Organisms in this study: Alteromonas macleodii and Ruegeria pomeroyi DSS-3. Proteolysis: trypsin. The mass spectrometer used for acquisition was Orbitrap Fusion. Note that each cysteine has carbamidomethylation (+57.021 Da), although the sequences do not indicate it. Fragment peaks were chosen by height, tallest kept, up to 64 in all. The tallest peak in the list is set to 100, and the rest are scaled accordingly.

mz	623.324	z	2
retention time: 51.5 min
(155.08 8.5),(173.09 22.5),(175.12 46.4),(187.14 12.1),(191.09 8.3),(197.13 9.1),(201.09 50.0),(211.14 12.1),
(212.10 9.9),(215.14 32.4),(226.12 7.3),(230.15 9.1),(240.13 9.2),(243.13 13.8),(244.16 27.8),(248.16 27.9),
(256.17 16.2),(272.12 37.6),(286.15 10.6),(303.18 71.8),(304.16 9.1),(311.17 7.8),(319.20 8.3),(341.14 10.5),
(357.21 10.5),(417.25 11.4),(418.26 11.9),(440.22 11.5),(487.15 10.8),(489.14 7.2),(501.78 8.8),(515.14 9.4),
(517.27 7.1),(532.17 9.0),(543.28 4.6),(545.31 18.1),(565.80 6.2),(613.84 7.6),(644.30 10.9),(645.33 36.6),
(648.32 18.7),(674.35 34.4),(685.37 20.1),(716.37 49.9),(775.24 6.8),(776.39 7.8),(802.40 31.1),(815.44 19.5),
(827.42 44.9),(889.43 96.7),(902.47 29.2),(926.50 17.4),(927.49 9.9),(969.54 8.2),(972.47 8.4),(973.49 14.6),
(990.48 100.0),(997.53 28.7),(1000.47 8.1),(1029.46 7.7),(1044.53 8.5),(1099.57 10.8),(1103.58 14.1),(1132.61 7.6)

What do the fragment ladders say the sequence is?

With a charge of 2+, the precursor at m/z 623.324 amounts to 1244.633 Da as a neutral molecule.

y series, reading in from the C-terminus, initial value water plus a proton (19.018):
y1 175.12: +156.10 = R
y2 304.16: +129.04 = E
y3 417.25: +113.09 = L/I
y4 545.31: +128.06 = Q
y5 674.35: +129.04 = E
y6 802.40: +128.05 = Q
y7 889.43: +87.03 = S
y8 990.48: +101.05 = T
y9 1103.58: +113.10 = L/I
The whole peptide (MH+) lies 142.06 above the last y ion, matching possibly A + A

Reading from the N-terminal end, the b series starts at a proton (1.007):
b 256.17: +255.16 = a mass that would fit R + V
b 357.21: +101.04 = T

That gives [142.06 Da]LTSQEQLER; these steps do not settle the rest. L stands for leucine or isoleucine, which have the same mass.

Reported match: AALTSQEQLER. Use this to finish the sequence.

142.06 = AA (calculated 142.074)
Peptide mass: 1244.636 Da (calculated).

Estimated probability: 0.99
Peak identities: 175.12 [y1] | 256.17 [b3] | 286.15 [y2-H2O] | 304.16 [y2] | 357.21 [b4] | 417.25 [y3] | 543.28 [y9-H2O(2+)] | 545.31 [y4] | 674.35 [y5] | 802.40 [y6] | 889.43 [y7] | 972.47 [y8-H2O] | 990.48 [y8] | 1103.58 [y9]
Looks chimeric with: AEAASVAGAVDQR (2+, m/z 622.81): 201.09 [b2] | 272.12 [b3] | 303.18 [y2] | 517.27 [y4] | 645.33 [y6] | 716.37 [y7] | 815.44 [y8] | 827.42 [b10] | 902.47 [y9]